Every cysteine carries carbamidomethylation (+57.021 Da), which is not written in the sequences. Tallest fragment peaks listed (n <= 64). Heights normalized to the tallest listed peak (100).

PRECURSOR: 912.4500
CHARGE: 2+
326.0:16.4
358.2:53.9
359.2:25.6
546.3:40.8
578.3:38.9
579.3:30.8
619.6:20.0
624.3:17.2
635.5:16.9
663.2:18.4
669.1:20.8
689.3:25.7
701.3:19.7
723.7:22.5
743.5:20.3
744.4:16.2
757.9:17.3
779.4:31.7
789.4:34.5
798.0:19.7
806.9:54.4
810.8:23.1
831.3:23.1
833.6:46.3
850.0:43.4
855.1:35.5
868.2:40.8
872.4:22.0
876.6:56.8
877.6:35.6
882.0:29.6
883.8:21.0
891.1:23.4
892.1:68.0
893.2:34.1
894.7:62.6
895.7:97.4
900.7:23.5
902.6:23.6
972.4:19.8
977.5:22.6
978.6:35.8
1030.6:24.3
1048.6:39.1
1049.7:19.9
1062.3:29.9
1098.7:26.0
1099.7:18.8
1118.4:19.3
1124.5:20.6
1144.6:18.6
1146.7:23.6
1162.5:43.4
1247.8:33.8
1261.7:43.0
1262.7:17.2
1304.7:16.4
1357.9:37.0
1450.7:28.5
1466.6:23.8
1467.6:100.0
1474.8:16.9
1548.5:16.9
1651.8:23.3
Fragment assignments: {"y4": 358.2, "b5-NH3": 546.3, "y6": 578.3, "y7-NH3": 689.3, "y9": 876.6, "y9 isotope": 877.6, "y10": 977.5, "y11-H2O": 1030.6, "y11": 1048.6, "y11 isotope": 1049.7, "y12-H2O": 1144.6, "y12": 1162.5, "y13": 1261.7, "y13 isotope": 1262.7, "b14": 1466.6, "y16": 1651.8}
Rank 1: TAENFVNATGLQGYPGGK (99%)
Modifications: none
Monoisotopic mass: 1822.8850 Da
Explained intensity: 26%
Bond coverage: 8 of 17
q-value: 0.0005
Protein's organism: Ceratopteris richardii
Order not fixed by the main ion series: T1-A2, E3-F5, G10-Q12, G13-Y14, P15-K18

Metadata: The material is from Ceratopteris richardii. The enzyme used for digestion was trypsin. Spectra from Orbitrap Fusion. Fragment masses are of low resolution, good to about 0.5 m/z.